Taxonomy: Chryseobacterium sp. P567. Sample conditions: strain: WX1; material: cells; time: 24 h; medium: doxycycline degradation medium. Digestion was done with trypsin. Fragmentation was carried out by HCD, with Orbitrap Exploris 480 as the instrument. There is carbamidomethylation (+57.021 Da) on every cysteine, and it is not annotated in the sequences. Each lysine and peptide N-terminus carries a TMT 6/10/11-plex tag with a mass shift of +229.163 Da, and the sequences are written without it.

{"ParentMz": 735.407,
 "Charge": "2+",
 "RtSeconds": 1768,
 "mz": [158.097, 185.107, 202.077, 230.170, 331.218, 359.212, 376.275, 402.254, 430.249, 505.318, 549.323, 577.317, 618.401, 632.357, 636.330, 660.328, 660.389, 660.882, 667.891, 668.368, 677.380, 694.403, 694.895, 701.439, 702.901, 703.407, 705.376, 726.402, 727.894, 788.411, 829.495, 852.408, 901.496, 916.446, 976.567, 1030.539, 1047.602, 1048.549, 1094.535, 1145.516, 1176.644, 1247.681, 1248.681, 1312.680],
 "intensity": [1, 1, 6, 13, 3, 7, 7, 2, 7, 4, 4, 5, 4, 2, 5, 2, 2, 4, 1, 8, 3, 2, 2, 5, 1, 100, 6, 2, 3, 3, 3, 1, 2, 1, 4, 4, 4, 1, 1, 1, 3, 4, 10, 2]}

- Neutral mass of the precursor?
  Neutral mass = 2 × (m/z − 1.00728) = 1468.799 Da.

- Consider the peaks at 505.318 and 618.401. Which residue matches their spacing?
  The peaks are 113.083 apart, matching leucine or isoleucine (L/I) with residue mass 113.084.

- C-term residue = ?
  Lysine (K).

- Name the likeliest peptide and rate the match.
  EAFQM(ox)LEK
Posterior probability: 99%

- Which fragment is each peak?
  m/z 230.170: whole tag
m/z 331.218: a1+
m/z 359.212: b1+
m/z 376.275: y1+
m/z 402.254: a2+
m/z 430.249: b2+
m/z 505.318: y2+
m/z 549.323: a3+
m/z 577.317: b3+
m/z 618.401: y3+
m/z 677.380: a4+
m/z 701.439: y4-CH4SO+
m/z 703.407: parent-CH4SO++
m/z 705.376: b4+
m/z 726.402: parent-H2O++
m/z 788.411: b5-CH4SO+
m/z 829.495: y5-CH4SO+
m/z 852.408: b5+
m/z 901.496: b6-CH4SO+
m/z 976.567: y6-CH4SO+
m/z 1030.539: b7-CH4SO+
m/z 1047.602: y7-CH4SO+
m/z 1094.535: b7+